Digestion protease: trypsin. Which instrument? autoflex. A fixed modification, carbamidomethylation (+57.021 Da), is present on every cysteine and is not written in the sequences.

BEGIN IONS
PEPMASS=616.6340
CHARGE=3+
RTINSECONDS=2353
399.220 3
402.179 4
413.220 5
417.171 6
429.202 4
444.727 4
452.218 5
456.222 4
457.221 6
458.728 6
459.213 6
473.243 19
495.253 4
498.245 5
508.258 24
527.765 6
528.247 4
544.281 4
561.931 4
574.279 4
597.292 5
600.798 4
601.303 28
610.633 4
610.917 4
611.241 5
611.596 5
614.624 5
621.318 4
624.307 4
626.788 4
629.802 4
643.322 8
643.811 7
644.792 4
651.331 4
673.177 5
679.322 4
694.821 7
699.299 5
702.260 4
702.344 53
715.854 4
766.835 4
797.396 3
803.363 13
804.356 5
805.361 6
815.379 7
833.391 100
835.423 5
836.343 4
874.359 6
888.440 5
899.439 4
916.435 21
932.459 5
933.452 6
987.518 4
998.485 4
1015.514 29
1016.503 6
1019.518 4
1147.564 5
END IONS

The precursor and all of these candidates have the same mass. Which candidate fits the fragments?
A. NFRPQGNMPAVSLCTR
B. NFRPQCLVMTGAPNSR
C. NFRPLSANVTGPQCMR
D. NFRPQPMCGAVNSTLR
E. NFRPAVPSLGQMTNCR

B, NFRPQCLVMTGAPNSR.

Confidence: firm, 99%
Annotation: 402.179 b_6 2+, 456.222 y_4-NH3, 458.728 b_7 2+, 473.243 y_4, 498.245 b_4-NH3, 508.258 b_8 2+, 544.281 y_5, 601.303 y_6, 610.633 p-H2O 3+, 624.307 b_10 2+, 643.322 b_5, 643.811 b_11-H2O 2+, 679.322 b_12-H2O 2+, 702.344 y_7, 715.854 y_13 2+, 803.363 b_6, 815.379 y_8-H2O, 833.391 y_8, 916.435 b_7, 932.459 y_9, 987.518 a_8, 998.485 b_8-NH3, 1015.514 b_8